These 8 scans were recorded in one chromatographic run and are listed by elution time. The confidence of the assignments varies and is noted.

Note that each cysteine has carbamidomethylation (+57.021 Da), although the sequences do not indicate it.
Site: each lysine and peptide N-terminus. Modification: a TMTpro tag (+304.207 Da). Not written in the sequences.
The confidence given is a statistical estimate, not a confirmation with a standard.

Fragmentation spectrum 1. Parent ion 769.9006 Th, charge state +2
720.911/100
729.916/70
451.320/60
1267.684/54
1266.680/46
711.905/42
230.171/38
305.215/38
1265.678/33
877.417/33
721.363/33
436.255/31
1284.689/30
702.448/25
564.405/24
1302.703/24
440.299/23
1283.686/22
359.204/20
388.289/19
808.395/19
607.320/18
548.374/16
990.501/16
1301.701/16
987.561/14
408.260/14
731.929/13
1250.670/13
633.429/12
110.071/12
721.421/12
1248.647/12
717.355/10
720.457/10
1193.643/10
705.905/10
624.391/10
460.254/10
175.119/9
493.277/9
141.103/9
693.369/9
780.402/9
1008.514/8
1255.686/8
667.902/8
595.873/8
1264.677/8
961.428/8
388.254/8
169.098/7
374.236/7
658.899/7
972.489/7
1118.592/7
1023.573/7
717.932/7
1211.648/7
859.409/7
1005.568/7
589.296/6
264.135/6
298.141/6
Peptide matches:
- MGNNSS[Phospho]IK (prob. 99%)
Calculated monoisotopic mass: 1537.7821 Da
Explained intensity: 37%
Bond coverage: 7 of 7
Measured neutral mass: 1537.787 Da
Peaks accounted for: 720.911 [p-98^2]; 451.320 [y1]; 305.215 [intact tag]; 877.417 [b6-98]; 721.363 [b4]; 436.255 [b1]; 564.405 [y2]; 808.395 [b5]; 607.320 [b3]; 990.501 [b7-98]; 408.260 [a1]; 633.429 [y3-98]; 720.457 [y4-98]; 493.277 [b2]; 693.369 [a4]; 780.402 [a5]; 1005.568 [y7-98]

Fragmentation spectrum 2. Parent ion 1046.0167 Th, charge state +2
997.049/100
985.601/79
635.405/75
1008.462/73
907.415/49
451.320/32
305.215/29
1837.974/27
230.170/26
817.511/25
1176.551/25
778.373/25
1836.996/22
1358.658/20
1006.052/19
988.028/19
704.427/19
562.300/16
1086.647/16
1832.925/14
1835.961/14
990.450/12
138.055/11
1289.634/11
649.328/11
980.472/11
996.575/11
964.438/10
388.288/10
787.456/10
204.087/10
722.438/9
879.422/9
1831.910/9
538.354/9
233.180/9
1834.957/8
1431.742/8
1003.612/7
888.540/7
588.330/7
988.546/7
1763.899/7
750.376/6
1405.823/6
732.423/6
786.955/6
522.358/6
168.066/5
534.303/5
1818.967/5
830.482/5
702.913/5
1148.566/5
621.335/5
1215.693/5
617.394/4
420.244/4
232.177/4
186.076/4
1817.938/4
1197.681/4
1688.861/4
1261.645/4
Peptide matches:
- PCSEETPAIS[Phospho]PSK (prob. 99%)
Calculated monoisotopic mass: 2090.0252 Da
Explained intensity: 56%
Bond coverage: 10 of 12
Measured neutral mass: 2090.019 Da
Peaks accounted for: 985.601 [y7-98]; 635.405 [y3]; 1008.462 [b6]; 907.415 [b5]; 451.320 [y1]; 305.215 [intact tag]; 817.511 [y5-98]; 1176.551 [b8]; 778.373 [b4]; 1358.658 [b10-98]; 704.427 [y4-98]; 562.300 [b2]; 1086.647 [y8-98]; 990.450 [b6-18]; 1289.634 [b9]; 649.328 [b3]; 980.472 [a6]; 879.422 [a5]; 538.354 [y2]; 888.540 [y6-98]; 750.376 [a4]; 534.303 [a2]; 621.335 [a3]; 1215.693 [y9-98]; 617.394 [y3-18]; 1261.645 [a9]

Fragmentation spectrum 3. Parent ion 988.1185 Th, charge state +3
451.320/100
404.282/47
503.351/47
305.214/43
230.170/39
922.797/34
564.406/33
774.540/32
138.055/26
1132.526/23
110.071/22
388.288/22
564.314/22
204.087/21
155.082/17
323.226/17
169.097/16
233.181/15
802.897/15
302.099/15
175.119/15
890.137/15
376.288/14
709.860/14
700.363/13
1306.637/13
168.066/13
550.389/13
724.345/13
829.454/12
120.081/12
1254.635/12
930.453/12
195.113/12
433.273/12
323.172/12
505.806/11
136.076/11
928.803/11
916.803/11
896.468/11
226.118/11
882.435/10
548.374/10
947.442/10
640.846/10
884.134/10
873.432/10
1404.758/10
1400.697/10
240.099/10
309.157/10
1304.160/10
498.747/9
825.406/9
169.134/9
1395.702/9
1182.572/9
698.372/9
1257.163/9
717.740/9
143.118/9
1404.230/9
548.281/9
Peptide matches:
- VVPGQFDDADS[Phospho]S[Phospho]DSENRDLK (prob. 65%)
- VVPGQFDDADS[Phospho]SDS[Phospho]ENRDLK (prob. 20%)
- something unlisted (prob. 15%)
Measured neutral mass: 2961.334 Da
Peaks accounted for for the first candidate: 451.320 [y1]; 404.282 [b1]; 503.351 [b2]; 305.214 [intact tag]; 564.406 [y2]; 302.099 [internal-DDA]; 376.288 [a1]; 724.345 [y9^2]; 120.081 [Imm-F]; 640.846 [y8^2]

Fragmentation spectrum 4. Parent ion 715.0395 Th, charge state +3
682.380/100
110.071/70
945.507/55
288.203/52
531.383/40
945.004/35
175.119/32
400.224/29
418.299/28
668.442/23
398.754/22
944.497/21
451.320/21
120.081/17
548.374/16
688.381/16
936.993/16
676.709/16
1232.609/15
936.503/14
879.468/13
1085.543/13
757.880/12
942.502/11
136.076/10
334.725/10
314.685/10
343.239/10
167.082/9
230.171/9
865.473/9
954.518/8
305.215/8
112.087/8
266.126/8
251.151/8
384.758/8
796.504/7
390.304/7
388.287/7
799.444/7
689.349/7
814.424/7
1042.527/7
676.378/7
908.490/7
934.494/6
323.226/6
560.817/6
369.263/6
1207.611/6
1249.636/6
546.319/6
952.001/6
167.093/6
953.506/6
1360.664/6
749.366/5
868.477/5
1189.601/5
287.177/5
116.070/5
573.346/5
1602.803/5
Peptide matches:
- LLHQFSFS[Phospho]PEREIR (prob. 85%)
- LLHQFS[Phospho]FSPEREIR (prob. 10%)
Calculated monoisotopic mass: 2142.0948 Da
Explained intensity: 55%
Bond coverage: 8 of 13
Measured neutral mass: 2142.097 Da
Peaks accounted for for the first candidate: 682.380 [p-98^3]; 110.071 [Imm-H]; 288.203 [y2]; 531.383 [b2]; 175.119 [y1]; 400.224 [y6^2]; 418.299 [b1]; 668.442 [b3]; 398.754 [b4^2]; 120.081 [Imm-F]; 879.468 [b12-98^2]; 757.880 [y12-98^2]; 334.725 [b3^2]; 305.215 [intact tag]; 112.087 [Imm-R-17]; 266.126 [internal-HQ]; 251.151 [internal-LH]; 796.504 [b4]; 390.304 [a1]; 799.444 [y6]; 689.349 [y11-98^2]; 814.424 [y13-98^2]; 1249.636 [y10-98]; 287.177 [y4^2]; 573.346 [y4]

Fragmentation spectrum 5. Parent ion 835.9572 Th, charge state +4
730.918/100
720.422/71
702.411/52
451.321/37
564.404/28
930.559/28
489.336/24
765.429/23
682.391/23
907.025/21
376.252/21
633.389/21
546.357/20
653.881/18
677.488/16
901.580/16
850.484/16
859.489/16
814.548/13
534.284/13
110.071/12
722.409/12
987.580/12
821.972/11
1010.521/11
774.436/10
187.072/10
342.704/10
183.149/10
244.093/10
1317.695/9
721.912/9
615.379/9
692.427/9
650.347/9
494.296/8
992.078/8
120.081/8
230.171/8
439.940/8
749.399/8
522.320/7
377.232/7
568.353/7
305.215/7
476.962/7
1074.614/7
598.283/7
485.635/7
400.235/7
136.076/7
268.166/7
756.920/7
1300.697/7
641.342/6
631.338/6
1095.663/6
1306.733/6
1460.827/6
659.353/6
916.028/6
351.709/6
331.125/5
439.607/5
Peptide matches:
- AIGSSPLGSGEGLLGLS[Phospho]PGPNGHSHLLK (prob. 99%)
Calculated monoisotopic mass: 3339.7837 Da
Explained intensity: 75%
Bond coverage: 18 of 27
Measured neutral mass: 3339.800 Da
Peaks accounted for: 730.918 [y11^2]; 720.422 [b5]; 702.411 [b5-18]; 451.321 [y1]; 564.404 [y2]; 930.559 [b7]; 489.336 [b2]; 765.429 [y12-98^2]; 682.391 [y10^2]; 907.025 [y15-98^2]; 376.252 [b1]; 633.389 [b4]; 546.357 [b3]; 653.881 [y9^2]; 677.488 [y3]; 901.580 [y5]; 850.484 [y14-98^2]; 814.548 [y4]; 110.071 [Imm-H]; 722.409 [y11-17^2]; 987.580 [b8]; 821.972 [y13-98^2]; 187.072 [internal-GE]; 244.093 [internal-GEG]; 1317.695 [b12]; 721.912 [y11-18^2]; 615.379 [b4-18]; 692.427 [a5]; 992.078 [y17-98^2]; 305.215 [intact tag]; 1074.614 [b9]; 268.166 [internal-PLG]; 1095.663 [y7]; 1460.827 [y11]; 331.125 [internal-GSGE]

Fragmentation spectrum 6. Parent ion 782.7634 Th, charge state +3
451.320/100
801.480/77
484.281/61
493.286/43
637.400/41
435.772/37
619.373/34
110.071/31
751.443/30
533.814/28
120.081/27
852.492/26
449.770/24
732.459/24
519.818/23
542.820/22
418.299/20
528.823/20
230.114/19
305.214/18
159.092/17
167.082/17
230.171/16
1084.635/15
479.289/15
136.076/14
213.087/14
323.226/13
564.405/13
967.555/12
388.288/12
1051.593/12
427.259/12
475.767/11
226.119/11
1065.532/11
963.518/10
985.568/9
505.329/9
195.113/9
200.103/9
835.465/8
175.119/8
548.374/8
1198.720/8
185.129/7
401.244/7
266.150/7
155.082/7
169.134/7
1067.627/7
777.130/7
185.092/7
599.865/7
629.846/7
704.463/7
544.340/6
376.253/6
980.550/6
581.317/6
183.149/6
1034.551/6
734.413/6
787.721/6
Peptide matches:
- LSNLS[Phospho]PSVIAQTNWK (prob. 99%)
Calculated monoisotopic mass: 2345.2641 Da
Explained intensity: 49%
Bond coverage: 10 of 14
Measured neutral mass: 2345.268 Da
Peaks accounted for: 451.320 [y1]; 801.480 [b5-98]; 637.400 [y2]; 619.373 [b3]; 751.443 [y3]; 852.492 [y4]; 732.459 [b4]; 418.299 [b1]; 230.114 [internal-QT]; 305.214 [intact tag]; 159.092 [Imm-W]; 167.082 [internal-PS-18]; 1084.635 [b8-98]; 1051.593 [y6]; 1065.532 [b7-18]; 963.518 [y5-17]; 985.568 [b7-98]; 505.329 [b2]; 200.103 [internal-AQ]; 835.465 [y4-17]; 185.129 [internal-IA]; 185.092 [internal-PS]; 704.463 [a4]; 980.550 [y5]; 1034.551 [y6-17]; 734.413 [y3-17]

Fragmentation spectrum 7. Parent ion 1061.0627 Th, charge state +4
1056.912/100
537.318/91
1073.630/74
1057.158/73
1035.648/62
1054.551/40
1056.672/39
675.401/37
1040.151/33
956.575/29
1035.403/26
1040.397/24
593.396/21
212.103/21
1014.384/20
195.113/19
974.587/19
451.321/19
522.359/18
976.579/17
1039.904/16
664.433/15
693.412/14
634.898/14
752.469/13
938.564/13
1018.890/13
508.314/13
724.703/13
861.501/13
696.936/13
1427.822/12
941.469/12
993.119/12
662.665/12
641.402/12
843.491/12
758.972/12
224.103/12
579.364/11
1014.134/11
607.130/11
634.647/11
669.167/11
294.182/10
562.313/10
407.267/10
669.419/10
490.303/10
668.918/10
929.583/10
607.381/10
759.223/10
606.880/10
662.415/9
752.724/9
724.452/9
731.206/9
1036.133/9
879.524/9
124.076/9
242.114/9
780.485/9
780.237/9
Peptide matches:
- TSS[Phospho]LPAIPNPFPELCGPGSPPVLTPGSLPPSQAAAK (prob. 40%)
- TS[Phospho]SLPAIPNPFPELCGPGSPPVLTPGSLPPSQAAAK (prob. 20%)
- TSSLPAIPNPFPELCGPGS[Phospho]PPVLTPGSLPPSQAAAK (prob. 15%)
- TSSLPAIPNPFPELCGPGSPPVLT[Phospho]PGSLPPSQAAAK (prob. 5%)
- something unlisted (prob. 20%)
Measured neutral mass: 4240.222 Da
Peaks accounted for for the first candidate: 537.318 [y8^2]; 1073.630 [y8]; 1054.551 [b7]; 675.401 [b4-98]; 956.575 [b7-98]; 593.396 [y3]; 212.103 [internal-GPG]; 451.321 [y1]; 522.359 [y2]; 976.579 [y7]; 664.433 [y4]; 508.314 [internal-PPVLT]; 1427.822 [y12]; 941.469 [b6]; 843.491 [b6-98]; 224.103 [internal-PGS-18]; 294.182 [internal-PPV]; 562.313 [b3-98]; 407.267 [internal-PPVL]; 879.524 [y6]; 242.114 [internal-PGS]

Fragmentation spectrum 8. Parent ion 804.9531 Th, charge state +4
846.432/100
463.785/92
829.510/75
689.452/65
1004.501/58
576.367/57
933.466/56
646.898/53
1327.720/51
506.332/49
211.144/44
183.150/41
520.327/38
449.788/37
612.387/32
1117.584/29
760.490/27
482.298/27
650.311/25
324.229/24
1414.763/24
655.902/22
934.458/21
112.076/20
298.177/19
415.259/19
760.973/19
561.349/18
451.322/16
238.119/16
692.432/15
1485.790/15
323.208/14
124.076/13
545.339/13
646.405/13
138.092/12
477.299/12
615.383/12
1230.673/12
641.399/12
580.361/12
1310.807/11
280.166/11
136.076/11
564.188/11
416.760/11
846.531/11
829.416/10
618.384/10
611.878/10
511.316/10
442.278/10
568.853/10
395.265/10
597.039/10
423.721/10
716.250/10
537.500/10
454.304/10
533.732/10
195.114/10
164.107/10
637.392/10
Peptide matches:
- ATVLAS[Phospho]PLLASPLLASPLLASPVSAESTR (prob. 99%)
Calculated monoisotopic mass: 3215.7743 Da
Explained intensity: 52%
Bond coverage: 13 of 28
Measured neutral mass: 3215.783 Da
Peaks accounted for: 846.432 [y8]; 829.510 [b6-98]; 689.452 [b4]; 1004.501 [y10]; 576.367 [b3]; 933.466 [y9]; 1327.720 [y13]; 211.144 [internal-PL]; 183.150 [internal-PL-28]; 1117.584 [y11]; 760.490 [b5]; 482.298 [internal-PLLAS]; 650.311 [y6]; 324.229 [internal-PLL]; 1414.763 [y14]; 298.177 [internal-SPL]; 1485.790 [y15]; 477.299 [b2]; 1230.673 [y12]; 1310.807 [b11-98]; 280.166 [internal-SPL-18]; 395.265 [internal-PLLA]; 423.721 [y8^2]

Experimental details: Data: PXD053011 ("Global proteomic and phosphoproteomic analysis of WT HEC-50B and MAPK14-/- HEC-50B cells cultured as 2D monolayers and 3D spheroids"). Species of origin: Homo sapiens. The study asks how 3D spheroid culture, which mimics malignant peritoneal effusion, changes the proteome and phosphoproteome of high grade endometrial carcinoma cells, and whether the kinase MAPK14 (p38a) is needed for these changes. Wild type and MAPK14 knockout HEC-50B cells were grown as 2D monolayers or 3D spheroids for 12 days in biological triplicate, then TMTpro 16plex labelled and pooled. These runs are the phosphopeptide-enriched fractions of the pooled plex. CSK lysis, reduction/alkylation, LysC/trypsin digestion, TMTpro 16plex labelling, pooling, high pH reversed-phase fractionation, Fe-NTA phosphopeptide enrichment; nanoLC on Aurora C18, 100 min gradient, Orbitrap Exploris 480 turboTMTpro, HCD. Experimental condition: strain: HEC-50B; material: cells; time: 12 days culture; extract: phosphopeptides (Fe-NTA enrichment); mixed conditions: wild type and MAPK14 knockout, 2D monolayer and 3D spheroid; fraction: 3. Protease for the digest: trypsin. For these measurements the instrument was Orbitrap Exploris 480 and fragmentation was done by HCD.